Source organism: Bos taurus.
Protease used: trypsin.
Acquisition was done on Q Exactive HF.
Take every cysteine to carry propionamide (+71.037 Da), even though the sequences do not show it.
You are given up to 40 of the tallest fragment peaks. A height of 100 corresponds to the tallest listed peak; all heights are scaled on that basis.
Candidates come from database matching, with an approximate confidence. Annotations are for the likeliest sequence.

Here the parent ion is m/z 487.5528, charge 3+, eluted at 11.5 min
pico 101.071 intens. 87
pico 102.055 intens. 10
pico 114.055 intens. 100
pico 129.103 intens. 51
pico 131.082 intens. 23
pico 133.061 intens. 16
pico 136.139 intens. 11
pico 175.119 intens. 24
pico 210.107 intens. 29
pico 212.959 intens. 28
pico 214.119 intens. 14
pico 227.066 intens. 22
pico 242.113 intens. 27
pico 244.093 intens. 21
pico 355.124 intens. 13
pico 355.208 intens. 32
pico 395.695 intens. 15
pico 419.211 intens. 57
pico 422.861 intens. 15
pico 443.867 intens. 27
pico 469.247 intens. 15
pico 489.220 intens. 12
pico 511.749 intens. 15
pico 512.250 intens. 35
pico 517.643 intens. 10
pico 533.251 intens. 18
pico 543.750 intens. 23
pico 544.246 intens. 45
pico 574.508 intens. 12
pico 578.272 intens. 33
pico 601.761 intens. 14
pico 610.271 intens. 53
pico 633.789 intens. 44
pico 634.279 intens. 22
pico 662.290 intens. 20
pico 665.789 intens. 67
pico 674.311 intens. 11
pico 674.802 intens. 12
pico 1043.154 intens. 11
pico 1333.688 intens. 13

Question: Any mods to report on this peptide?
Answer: Yes, this peptide has acetylation on the N-terminus and oxidation on M11.

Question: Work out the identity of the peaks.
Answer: 175.119 y1 +R; 419.211 y3 +PM(+15.99); 210.107 y3^2; 533.251 y4 +N; 662.290 y5 +E; 395.695 y6^2 +K; 610.271 y10^2; 674.311 y11^2 +Q; 114.055 b1 +(+42.01)-A; 242.113 b2 +Q; 355.208 y3-CH4SO; 469.247 y4-CH4SO; 543.750 y9-H2O^2; 544.246 y9-NH3^2; 578.272 y10-CH4SO^2; 601.761 y10-NH3^2; 665.789 y11-NH3^2; 214.119 a2; 244.093 int(QD); 101.071 Q immonium; 102.055 E immonium

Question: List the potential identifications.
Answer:
1) (+42.01)-AQDQGEKENPM(+15.99)R (high)

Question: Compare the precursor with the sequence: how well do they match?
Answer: m/z calculated: 487.5527. Resulting error: +0.3 ppm.

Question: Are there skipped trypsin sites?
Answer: Yes; the enzyme missed 1, after K7.

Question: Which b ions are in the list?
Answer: b1 and b2.

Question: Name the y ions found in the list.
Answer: y1, y3, y4, y5, y6, y10 and y11.